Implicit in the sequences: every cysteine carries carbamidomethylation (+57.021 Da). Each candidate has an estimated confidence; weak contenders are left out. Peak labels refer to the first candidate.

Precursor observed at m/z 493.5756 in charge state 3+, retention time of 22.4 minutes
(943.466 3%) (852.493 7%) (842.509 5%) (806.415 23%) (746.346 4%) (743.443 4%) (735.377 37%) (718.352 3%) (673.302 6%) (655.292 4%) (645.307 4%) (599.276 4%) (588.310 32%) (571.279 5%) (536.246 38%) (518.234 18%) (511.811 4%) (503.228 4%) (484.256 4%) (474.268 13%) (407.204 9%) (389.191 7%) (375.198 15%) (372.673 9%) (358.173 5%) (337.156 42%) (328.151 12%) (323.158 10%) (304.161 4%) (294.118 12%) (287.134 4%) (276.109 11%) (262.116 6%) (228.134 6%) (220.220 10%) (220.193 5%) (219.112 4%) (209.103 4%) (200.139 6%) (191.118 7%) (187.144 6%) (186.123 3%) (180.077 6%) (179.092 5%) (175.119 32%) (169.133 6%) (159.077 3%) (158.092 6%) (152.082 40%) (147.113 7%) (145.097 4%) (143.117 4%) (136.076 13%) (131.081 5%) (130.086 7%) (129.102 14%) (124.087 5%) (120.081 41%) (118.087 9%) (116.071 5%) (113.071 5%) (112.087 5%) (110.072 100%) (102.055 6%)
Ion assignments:
175.119 → y1 +R
304.161 → y2 +E
375.198 → y3 +A
474.268 → y4 +V
588.310 → y5 +N
735.377 → y6 +F
806.415 → y7 +A
943.466 → y8 +H
180.077 → b1 +[Acetyl]-H
294.118 → b2 +N
407.204 → b3 +L
536.246 → b4 +E
673.302 → b5 +H
337.156 → b5^2
372.673 → b6^2 +A
503.228 → b8^2 +FN
158.092 → y1-17
287.134 → y2-17
358.173 → y3-17
571.279 → y5-17
718.352 → y6-17
276.109 → b2-18
389.191 → b3-18
518.234 → b4-18
655.292 → b5-18
328.151 → b5-18^2
152.082 → a1
645.307 → a5
191.118 → AF-28 internal
200.139 → NL-28 internal
209.103 → HA internal
219.112 → AF internal
228.134 → NL internal
262.116 → FN internal
102.055 → immonium E
110.072 → immonium H
112.087 → immonium R-17
120.081 → immonium F
Peptide: [Acetyl]-HNLEHAFNVAER (90%)
PTMs: acetylation on the N-terminus
Formula: C64H95N21O20
Calculated mass: 1477.7062 Da
Mass error: -0.8 ppm
Share of listed intensity explained: 79%
Bonds covered: 11 of 11
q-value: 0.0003
Precursor neutral mass: 1477.705 Da
Residues the ladder does not order: none

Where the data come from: The digestion used trypsin. Instrument: Q Exactive HF (fragmentation by HCD).